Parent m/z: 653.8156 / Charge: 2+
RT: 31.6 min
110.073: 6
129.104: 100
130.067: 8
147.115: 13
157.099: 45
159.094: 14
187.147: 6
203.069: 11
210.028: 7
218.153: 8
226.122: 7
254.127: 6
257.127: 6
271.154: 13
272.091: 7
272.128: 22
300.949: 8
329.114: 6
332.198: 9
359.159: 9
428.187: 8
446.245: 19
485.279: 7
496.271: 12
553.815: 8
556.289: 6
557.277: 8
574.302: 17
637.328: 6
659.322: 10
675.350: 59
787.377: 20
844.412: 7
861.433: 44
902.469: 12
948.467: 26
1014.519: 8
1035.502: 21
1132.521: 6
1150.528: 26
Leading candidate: GVDSSWTQNNAK
Confidence: 99%
PTMs: none | Monoisotopic mass: 1305.5949 Da | Error: +16.6 ppm | Intensity explained: 74% | From protein: Nitroreductase family protein (KII88_08995, A0AB35G242) | Residues: 212-223 | Precursor neutral mass: 1305.617 Da | Stretches of unproven order: G1-V2
Explained peaks:
110.073: 6 [none]
129.104: 100 [a_2]
130.067: 8 [none]
147.115: 13 [y_1]
157.099: 45 [b_2]
159.094: 14 [Imm-W]
187.147: 6 [none]
203.069: 11 [internal DS]
210.028: 7 [none]
218.153: 8 [y_2]
226.122: 7 [none]
254.127: 6 [none]
257.127: 6 [none]
271.154: 13 [none]
272.091: 7 [none]
272.128: 22 [b_3]
300.949: 8 [none]
329.114: 6 [none]
332.198: 9 [y_3]
359.159: 9 [b_4]
428.187: 8 [b_5-H2O]
446.245: 19 [y_4]
485.279: 7 [none]
496.271: 12 [none]
553.815: 8 [none]
556.289: 6 [none]
557.277: 8 [y_5-NH3]
574.302: 17 [y_5]
637.328: 6 [none]
659.322: 10 [none]
675.350: 59 [y_6]
787.377: 20 [none]
844.412: 7 [y_7-NH3]
861.433: 44 [y_7]
902.469: 12 [none]
948.467: 26 [y_8]
1014.519: 8 [none]
1035.502: 21 [y_9]
1132.521: 6 [y_10-H2O]
1150.528: 26 [y_10]

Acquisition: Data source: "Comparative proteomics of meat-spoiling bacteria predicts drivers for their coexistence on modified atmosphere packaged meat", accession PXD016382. The sample: material: bacterial cells; medium: meat simulation medium; time: exponential growth phase. Digest: trypsin. Tandem mass spectra were obtained on Q Exactive HF-X by means of HCD fragmentation.